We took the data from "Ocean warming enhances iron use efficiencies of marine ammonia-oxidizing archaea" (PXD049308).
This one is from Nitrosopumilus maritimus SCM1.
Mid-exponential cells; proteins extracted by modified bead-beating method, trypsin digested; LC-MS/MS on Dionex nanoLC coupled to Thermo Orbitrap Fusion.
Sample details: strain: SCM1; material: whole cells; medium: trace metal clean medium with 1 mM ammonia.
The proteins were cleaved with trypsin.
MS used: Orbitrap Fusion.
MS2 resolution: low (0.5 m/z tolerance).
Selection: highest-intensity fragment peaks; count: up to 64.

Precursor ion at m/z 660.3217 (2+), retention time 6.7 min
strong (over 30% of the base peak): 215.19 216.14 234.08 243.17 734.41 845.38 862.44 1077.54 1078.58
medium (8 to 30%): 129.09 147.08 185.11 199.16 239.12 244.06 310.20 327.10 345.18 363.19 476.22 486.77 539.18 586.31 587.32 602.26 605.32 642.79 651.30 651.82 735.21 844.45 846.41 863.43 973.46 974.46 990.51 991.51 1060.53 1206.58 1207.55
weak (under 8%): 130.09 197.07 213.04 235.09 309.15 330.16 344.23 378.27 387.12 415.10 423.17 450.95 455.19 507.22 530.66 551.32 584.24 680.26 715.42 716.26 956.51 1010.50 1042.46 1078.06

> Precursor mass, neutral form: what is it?
Result 1318.629 Da; calc: (m/z − 1.00728) × 2.

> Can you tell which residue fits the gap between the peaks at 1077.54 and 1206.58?
Taking the difference yields 129.04, in agreement with glutamate (E), residue mass 129.04.

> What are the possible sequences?
1. LESQQEEIESK [99%]

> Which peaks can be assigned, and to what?
y1-H2O at 129.09; y1 at 147.08; a2 at 215.19; y2 at 234.08; b2 at 243.17; b3 at 330.16; y3-H2O at 345.18; y3 at 363.19; y4 at 476.22; y8-H2O++ at 486.77; b5 at 586.31; y5-H2O at 587.32; y5 at 605.32; p-H2O++ at 651.30; b6 at 715.42; y6 at 734.41; y6 13C at 735.21; b7 or y7-H2O at 844.45; y7-NH3 at 845.38; y7-NH3 13C at 846.41; y7 at 862.44; y7 13C at 863.43; y8-NH3 at 973.46; y8-NH3 13C at 974.46; y8 at 990.51; y8 13C at 991.51; y9-NH3 at 1060.53; y9 at 1077.54; y10 at 1206.58; y10 13C at 1207.55

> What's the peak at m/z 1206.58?
m/z 1206.58 is y10: the last 10 residues (ESQQEEIESK), charge 1+.